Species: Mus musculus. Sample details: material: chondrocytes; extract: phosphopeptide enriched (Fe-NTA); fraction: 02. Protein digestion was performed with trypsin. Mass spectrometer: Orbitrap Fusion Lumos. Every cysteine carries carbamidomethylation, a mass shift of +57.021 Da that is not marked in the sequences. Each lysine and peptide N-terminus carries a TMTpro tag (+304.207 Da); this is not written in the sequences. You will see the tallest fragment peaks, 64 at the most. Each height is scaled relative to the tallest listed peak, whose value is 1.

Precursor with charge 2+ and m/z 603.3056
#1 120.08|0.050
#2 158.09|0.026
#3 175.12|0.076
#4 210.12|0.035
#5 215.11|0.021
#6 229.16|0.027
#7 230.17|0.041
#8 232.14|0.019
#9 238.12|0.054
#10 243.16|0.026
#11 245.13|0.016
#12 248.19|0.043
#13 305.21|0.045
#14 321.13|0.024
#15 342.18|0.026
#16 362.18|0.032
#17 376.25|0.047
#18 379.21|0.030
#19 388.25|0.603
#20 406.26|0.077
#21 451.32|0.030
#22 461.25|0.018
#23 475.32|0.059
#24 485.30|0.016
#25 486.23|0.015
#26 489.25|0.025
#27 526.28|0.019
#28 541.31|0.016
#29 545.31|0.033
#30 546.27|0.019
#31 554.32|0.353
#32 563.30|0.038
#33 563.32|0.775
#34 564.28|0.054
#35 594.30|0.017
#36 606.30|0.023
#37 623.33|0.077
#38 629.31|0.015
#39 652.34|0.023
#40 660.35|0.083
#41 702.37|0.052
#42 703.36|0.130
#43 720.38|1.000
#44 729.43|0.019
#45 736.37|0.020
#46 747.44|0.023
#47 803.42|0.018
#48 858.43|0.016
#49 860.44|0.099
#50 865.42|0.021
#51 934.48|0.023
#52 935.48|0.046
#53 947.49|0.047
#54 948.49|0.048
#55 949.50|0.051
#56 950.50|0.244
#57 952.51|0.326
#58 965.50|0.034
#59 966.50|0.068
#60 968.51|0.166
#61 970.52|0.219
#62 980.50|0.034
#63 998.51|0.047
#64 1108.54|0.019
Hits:
#1 T[+79.9663]PPFFGR (secure)
PTMs: phosphorylation on T1
Formula: C48[13C]7H82N11[15N]2O15P
Error: -0.0 ppm
Precursor neutral mass: 1204.597 Da
Peptide ends: one end was not made by the enzyme
Fragment annotation:
#1 120.08|0.050 "Imm-F"
#2 158.09|0.026 "y1-NH3"
#3 175.12|0.076 "y1"
#4 210.12|0.035 "?"
#5 215.11|0.021 "y2-NH3"
#6 229.16|0.027 "?"
#7 230.17|0.041 "?"
#8 232.14|0.019 "y2"
#9 238.12|0.054 "?"
#10 243.16|0.026 "?"
#11 245.13|0.016 "?"
#12 248.19|0.043 "?"
#13 305.21|0.045 "tag ion"
#14 321.13|0.024 "?"
#15 342.18|0.026 "internal PPF"
#16 362.18|0.032 "y3-NH3"
#17 376.25|0.047 "?"
#18 379.21|0.030 "y3"
#19 388.25|0.603 "?"
#20 406.26|0.077 "?"
#21 451.32|0.030 "?"
#22 461.25|0.018 "?"
#23 475.32|0.059 "?"
#24 485.30|0.016 "b2-H3PO4"
#25 486.23|0.015 "b1"
#26 489.25|0.025 "internal PPFF"
#27 526.28|0.019 "y4"
#28 541.31|0.016 "?"
#29 545.31|0.033 "?"
#30 546.27|0.019 "internal PPFFG"
#31 554.32|0.353 "precursor-H3PO4++"
#32 563.30|0.038 "?"
#33 563.32|0.775 "?"
#34 564.28|0.054 "?"
#35 594.30|0.017 "precursor-H2O++"
#36 606.30|0.023 "y5-NH3"
#37 623.33|0.077 "y5"
#38 629.31|0.015 "?"
#39 652.34|0.023 "a3"
#40 660.35|0.083 "?"
#41 702.37|0.052 "?"
#42 703.36|0.130 "y6-NH3"
#43 720.38|1.000 "y6"
#44 729.43|0.019 "b4-H3PO4"
#45 736.37|0.020 "?"
#46 747.44|0.023 "?"
#47 803.42|0.018 "?"
#48 858.43|0.016 "?"
#49 860.44|0.099 "?"
#50 865.42|0.021 "?"
#51 934.48|0.023 "?"
#52 935.48|0.046 "?"
#53 947.49|0.047 "?"
#54 948.49|0.048 "?"
#55 949.50|0.051 "?"
#56 950.50|0.244 "?"
#57 952.51|0.326 "?"
#58 965.50|0.034 "?"
#59 966.50|0.068 "?"
#60 968.51|0.166 "?"
#61 970.52|0.219 "?"
#62 980.50|0.034 "?"
#63 998.51|0.047 "?"
#64 1108.54|0.019 "?"